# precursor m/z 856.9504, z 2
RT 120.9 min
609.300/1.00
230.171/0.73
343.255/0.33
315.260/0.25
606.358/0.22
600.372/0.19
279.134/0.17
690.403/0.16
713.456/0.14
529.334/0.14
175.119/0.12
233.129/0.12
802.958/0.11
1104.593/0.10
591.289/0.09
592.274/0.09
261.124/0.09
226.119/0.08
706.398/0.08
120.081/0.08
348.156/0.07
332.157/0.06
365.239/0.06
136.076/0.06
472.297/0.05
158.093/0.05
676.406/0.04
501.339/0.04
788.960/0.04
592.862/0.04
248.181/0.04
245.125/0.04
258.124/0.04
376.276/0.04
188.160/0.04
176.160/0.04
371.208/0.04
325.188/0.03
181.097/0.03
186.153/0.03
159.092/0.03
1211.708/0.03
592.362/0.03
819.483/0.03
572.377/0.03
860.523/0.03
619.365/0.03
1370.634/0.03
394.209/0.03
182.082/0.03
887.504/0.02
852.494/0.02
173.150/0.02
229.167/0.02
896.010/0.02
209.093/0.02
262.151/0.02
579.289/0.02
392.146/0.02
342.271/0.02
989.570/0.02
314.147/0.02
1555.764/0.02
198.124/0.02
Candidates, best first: {"(tmt)-IWALFEDPYSSR": "confident, 99%"}
Modifications: a TMT 6/10/11-plex tag on the N-terminus; Chemical formula: C78[13C]4H118N17[15N]O22; Precursor mass error: +5.2 ppm; Species: Mus musculus; Measured neutral mass: 1711.886 Da; Order not shown by the fragments: P8-S10
Peak annotations: 175.119 y1 | 262.151 y2 | 609.300 y5 | 1370.634 y11 | 343.255 b1 | 529.334 b2 | 600.372 b3 | 713.456 b4 | 860.523 b5 | 989.570 b6 | 1104.593 b7 | 158.093 y1-NH3 | 245.125 y2-NH3 | 332.157 y3-NH3 | 591.289 y5-H2O | 592.274 y5-NH3 | 315.260 a1 | 501.339 a2 | 572.377 a3 | 233.129 internal-PY-CO | 258.124 internal-WA | 261.124 internal-PY | 348.156 internal-PYS | 371.208 internal-WAL | 392.146 internal-FED | 120.081 immonium F | 136.076 immonium Y | 159.092 immonium W | 230.171 whole tag

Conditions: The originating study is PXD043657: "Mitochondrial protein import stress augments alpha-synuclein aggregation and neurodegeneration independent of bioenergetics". Sample source (organism): Mus musculus. Experimental condition: material: spinal cord, Triton X-100 insoluble fraction; extract: 0.5% Triton X-100 insoluble fraction. enzyme=trypsin. The mass spectrometer used for acquisition was Orbitrap Fusion Lumos.